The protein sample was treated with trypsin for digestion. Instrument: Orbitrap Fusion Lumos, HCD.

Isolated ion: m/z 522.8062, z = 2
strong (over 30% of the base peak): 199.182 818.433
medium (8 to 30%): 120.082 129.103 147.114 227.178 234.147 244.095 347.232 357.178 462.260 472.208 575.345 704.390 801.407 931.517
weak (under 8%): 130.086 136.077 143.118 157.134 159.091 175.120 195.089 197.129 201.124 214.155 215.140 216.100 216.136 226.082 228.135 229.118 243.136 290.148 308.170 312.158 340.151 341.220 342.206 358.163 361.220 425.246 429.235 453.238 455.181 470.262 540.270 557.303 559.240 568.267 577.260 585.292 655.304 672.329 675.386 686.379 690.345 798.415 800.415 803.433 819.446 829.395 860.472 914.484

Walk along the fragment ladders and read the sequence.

Taking the precursor at m/z 522.8062 with its charge of 2+, we get a neutral mass of 1043.598 Da.

Series: y; read from: C-terminus; start: water plus a proton (19.018):
y1 147.114: +128.096 = K
y2 234.147: +87.033 = S
y3 347.232: +113.085 = L/I
y4 462.260: +115.028 = D
y5 575.345: +113.085 = L/I
y6 704.390: +129.045 = E
y7 818.433: +114.043 = N
y8 931.517: +113.084 = L/I
Remaining mass between the last y ion and MH+: 113.09 = L/I

From a start of one proton (1.007), the b ions read from the N-terminal end:
b2 227.178: +226.171 = perhaps L/I + L/I
b3 341.220: +114.042 = N
b4 470.262: +129.042 = E

IINEIDLSK, calculated mass 1043.586 Da, is the peptide that was matched. Note that the steps do not separate L from I.

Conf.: 0.99
Assigned peaks: y(1)-H2O (129.103), y(1)-NH3 (130.086), y(1) (147.114), a(2) (199.182), int(LS) (201.124), int(EI-CO) (215.140), int(NE-CO) (216.100), y(2)-H2O (216.136), int(NE-H2O) (226.082), b(2) (227.178), int(IN) (228.135), int(ID) (229.118), y(2) (234.147), int(EI) (243.136), int(NE) (244.095), int(EID-H2O) (340.151), b(3) (341.220), int(IDL) (342.206), y(3) (347.232), int(INE) (357.178), int(EID) (358.163), int(IDLS) (429.235), b(4)-NH3 (453.238), y(4) (462.260), b(4) (470.262), int(NEID) (472.208), y(5) (575.345), y(6)-H2O (686.379), y(6) (704.390), y(7)-H2O (800.415), y(7)-NH3 (801.407), y(7) (818.433), y(8)-NH3 (914.484), y(8) (931.517)